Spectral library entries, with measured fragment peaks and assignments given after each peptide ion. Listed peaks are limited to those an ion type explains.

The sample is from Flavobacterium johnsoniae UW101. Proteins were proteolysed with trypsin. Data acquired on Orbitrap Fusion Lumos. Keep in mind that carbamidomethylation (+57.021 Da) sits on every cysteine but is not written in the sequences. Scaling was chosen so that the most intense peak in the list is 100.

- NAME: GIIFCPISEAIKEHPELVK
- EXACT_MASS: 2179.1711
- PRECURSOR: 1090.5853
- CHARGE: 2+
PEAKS
pico 171.111 intens. 21 (b2)
pico 183.148 intens. 22 (int PI-28)
pico 211.143 intens. 10 (int PI)
pico 227.101 intens. 14 (int PE)
pico 233.163 intens. 14 (int IF-28)
pico 246.180 intens. 7 (y2)
pico 261.158 intens. 15 (int IF)
pico 284.195 intens. 100 (b3)
pico 288.118 intens. 14 (int SEA)
pico 308.105 intens. 25 (int FC)
pico 340.185 intens. 29 (int PEL)
pico 359.263 intens. 11 (y3)
pico 371.172 intens. 23 (int CPI)
pico 403.268 intens. 14 (a4)
pico 421.188 intens. 12 (int IFC)
pico 427.216 intens. 10 (int PISE)
pico 431.263 intens. 17 (b4)
pico 439.254 intens. 11 (int PELV)
pico 488.305 intens. 11 (y4)
pico 498.252 intens. 23 (int PISEA)
pico 585.357 intens. 68 (y5)
pico 611.336 intens. 12 (int PISEAI)
pico 704.404 intens. 16 (y6-18)
pico 722.414 intens. 42 (y6)
pico 795.448 intens. 14 (y14(2+))
pico 795.945 intens. 20 (y14(2+) 13C)
pico 833.445 intens. 16 (y7-18)
pico 851.457 intens. 26 (y7)
pico 875.459 intens. 9 (y15(2+))
pico 979.549 intens. 42 (y8)
pico 1005.529 intens. 45 (y17(2+))
pico 1092.631 intens. 17 (y9)
pico 1163.668 intens. 27 (y10)
pico 1292.708 intens. 18 (y11)
pico 1379.740 intens. 43 (y12)
pico 1492.823 intens. 10 (y13)
pico 1571.865 intens. 10 (y14-18)
pico 1589.874 intens. 93 (y14)
pico 1595.799 intens. 7 (b14)
pico 1749.899 intens. 18 (y15)
pico 1896.969 intens. 11 (y16)
Probability correct: 0.99

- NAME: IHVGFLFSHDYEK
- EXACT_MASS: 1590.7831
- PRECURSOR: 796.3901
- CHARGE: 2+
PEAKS
pico 147.112 intens. 14 (y1)
pico 209.139 intens. 18 (int HV-28)
pico 223.155 intens. 18 (a2)
pico 225.098 intens. 6 (int SH)
pico 237.134 intens. 14 (int HV)
pico 251.150 intens. 100 (b2)
pico 253.092 intens. 10 (int HD)
pico 276.152 intens. 4 (y2)
pico 340.125 intens. 12 (int SHD)
pico 350.219 intens. 21 (b3)
pico 439.219 intens. 9 (y3)
pico 487.194 intens. 7 (int FSHD)
pico 545.197 intens. 9 (int HDYE)
pico 554.245 intens. 9 (y4)
pico 554.312 intens. 7 (b5)
pico 691.301 intens. 14 (y5)
pico 778.333 intens. 17 (y6)
pico 787.388 intens. 5 (precursor-18(2+))
pico 925.397 intens. 10 (y7)
pico 1153.571 intens. 6 (b10)
pico 1185.556 intens. 9 (y9)
pico 1242.574 intens. 27 (y10)
pico 1341.638 intens. 20 (y11)
Probability correct: 0.99

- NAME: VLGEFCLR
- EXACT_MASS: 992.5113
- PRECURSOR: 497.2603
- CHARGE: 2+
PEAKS
pico 120.080 intens. 4 (Imm-F)
pico 133.042 intens. 1 (Imm-C(cam))
pico 159.076 intens. 1 (int GE-28)
pico 171.112 intens. 2 (int LG)
pico 175.118 intens. 7 (y1)
pico 185.164 intens. 42 (a2)
pico 187.070 intens. 1 (int GE)
pico 213.159 intens. 9 (b2)
pico 270.180 intens. 2 (b3)
pico 271.175 intens. 2 (y2-17)
pico 288.202 intens. 2 (y2)
pico 300.154 intens. 1 (int LGE)
pico 308.105 intens. 2 (int FC)
pico 334.138 intens. 1 (int GEF)
pico 431.206 intens. 3 (y3-17)
pico 448.232 intens. 3 (y3)
pico 494.169 intens. 1 (int GEFC)
pico 578.273 intens. 2 (y4-17)
pico 595.299 intens. 16 (y4)
pico 724.341 intens. 6 (y5)
pico 763.349 intens. 1 (y6-18)
pico 764.338 intens. 3 (y6-17)
pico 781.362 intens. 100 (y6)
pico 894.445 intens. 18 (y7)
Probability correct: 0.99

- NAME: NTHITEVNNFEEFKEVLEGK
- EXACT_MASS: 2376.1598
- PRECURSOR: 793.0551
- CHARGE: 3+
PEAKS
pico 186.122 intens. 20 (y2-18)
pico 188.102 intens. 11 (a2)
pico 203.101 intens. 10 (int TE-28)
pico 204.133 intens. 100 (y2)
pico 223.154 intens. 38 (int HI-28)
pico 229.092 intens. 13 (int NN)
pico 231.096 intens. 30 (int TE)
pico 239.113 intens. 12 (int TH)
pico 249.122 intens. 10 (int FE-28)
pico 251.149 intens. 30 (int HI)
pico 276.169 intens. 16 (int FK)
pico 277.117 intens. 11 (int FE)
pico 315.165 intens. 51 (y3-18)
pico 333.175 intens. 36 (y3)
pico 335.145 intens. 39 (b3-18)
pico 336.128 intens. 11 (b3-17)
pico 352.196 intens. 10 (int THI)
pico 353.155 intens. 99 (b3)
pico 406.159 intens. 9 (int FEE)
pico 446.259 intens. 45 (y4)
pico 466.239 intens. 47 (b4)
pico 470.295 intens. 10 (int KEVL)
pico 481.237 intens. 11 (int HITE)
pico 534.252 intens. 12 (int EEFK)
pico 545.326 intens. 30 (y5)
pico 549.275 intens. 10 (b5-18)
pico 567.285 intens. 21 (b5)
pico 656.358 intens. 13 (y6-18)
pico 674.368 intens. 46 (y6)
pico 678.317 intens. 27 (b6-18)
pico 696.327 intens. 48 (b6)
pico 777.384 intens. 13 (b7-18)
pico 795.395 intens. 43 (b7)
pico 802.462 intens. 34 (y7)
pico 892.416 intens. 9 (b8-17)
pico 909.435 intens. 43 (b8)
pico 949.529 intens. 35 (y8)
pico 956.463 intens. 9 (y16(2+))
pico 1004.490 intens. 9 (y17-17(2+))
pico 1006.455 intens. 16 (b9-17)
pico 1023.479 intens. 34 (b9)
pico 1060.561 intens. 11 (y9-18)
pico 1078.571 intens. 33 (y9)
pico 1189.602 intens. 11 (y10-18)
pico 1207.612 intens. 37 (y10)
pico 1354.679 intens. 13 (y11)
pico 1468.715 intens. 10 (y12)
Probability correct: 0.99